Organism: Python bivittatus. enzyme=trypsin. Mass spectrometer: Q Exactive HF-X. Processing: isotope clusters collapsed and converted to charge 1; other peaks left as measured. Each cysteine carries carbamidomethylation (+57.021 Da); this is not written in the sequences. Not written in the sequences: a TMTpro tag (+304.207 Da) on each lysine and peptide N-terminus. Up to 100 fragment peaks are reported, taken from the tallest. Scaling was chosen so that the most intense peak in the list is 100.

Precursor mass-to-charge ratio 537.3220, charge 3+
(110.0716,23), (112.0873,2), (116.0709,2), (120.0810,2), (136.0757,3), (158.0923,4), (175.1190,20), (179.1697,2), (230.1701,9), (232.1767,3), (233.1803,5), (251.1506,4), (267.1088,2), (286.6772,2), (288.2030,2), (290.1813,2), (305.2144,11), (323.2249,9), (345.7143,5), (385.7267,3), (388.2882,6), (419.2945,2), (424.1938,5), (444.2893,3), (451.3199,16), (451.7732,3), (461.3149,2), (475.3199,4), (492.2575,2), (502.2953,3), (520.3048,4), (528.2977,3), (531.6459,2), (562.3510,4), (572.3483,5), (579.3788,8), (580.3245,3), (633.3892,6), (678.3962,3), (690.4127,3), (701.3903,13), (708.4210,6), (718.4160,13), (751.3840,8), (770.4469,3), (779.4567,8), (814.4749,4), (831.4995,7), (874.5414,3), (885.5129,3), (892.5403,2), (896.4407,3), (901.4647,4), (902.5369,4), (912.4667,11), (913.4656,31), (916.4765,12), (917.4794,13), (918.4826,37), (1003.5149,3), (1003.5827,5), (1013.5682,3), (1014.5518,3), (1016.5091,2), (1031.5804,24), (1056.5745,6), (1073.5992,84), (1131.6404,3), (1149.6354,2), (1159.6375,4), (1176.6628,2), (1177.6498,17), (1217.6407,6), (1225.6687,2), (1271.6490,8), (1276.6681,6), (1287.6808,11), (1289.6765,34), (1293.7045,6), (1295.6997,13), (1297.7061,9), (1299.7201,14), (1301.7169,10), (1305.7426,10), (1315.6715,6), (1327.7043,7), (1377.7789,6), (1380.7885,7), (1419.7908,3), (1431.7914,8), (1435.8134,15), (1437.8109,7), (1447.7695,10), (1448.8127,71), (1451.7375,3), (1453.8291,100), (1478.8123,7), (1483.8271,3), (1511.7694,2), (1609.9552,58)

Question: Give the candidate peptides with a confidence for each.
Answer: RQEIAEQK
Reliability: 0.99

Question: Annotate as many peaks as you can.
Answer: prec 1609.9552; b6 1031.5804; y1 451.3199; b3-NH3 701.3903; b3 718.4160; whole tag 305.2144; y2 579.3788; y4 779.4567; b4 831.4995; y3 708.4210; y6-H2O 1003.5827; b2-NH3 572.3483; y2-NH3 562.3510; b5 902.5369; b4-NH3 814.4749; b7 1159.6375; b5-NH3 885.5129; y7-H2O 1131.6404; y6-H2O++ 502.2953; a5 874.5414; y3-H2O 690.4127; b6-NH3 1014.5518; b7++ 580.3245; b5++ 451.7732; b6-H2O 1013.5682; b2-NH3++ 286.6772; prec-NH3+++ 531.6459; y5 892.5403; Imm-R-NH3 112.0873; y7 1149.6354; b1 461.3149

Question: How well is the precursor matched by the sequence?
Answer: Compared with the calculated m/z (537.3221), the error amounts to -0.2 ppm.

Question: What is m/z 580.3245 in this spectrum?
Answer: m/z 580.3245 = b7++; the first 7 residues (RQEIAEQ), charge 2+.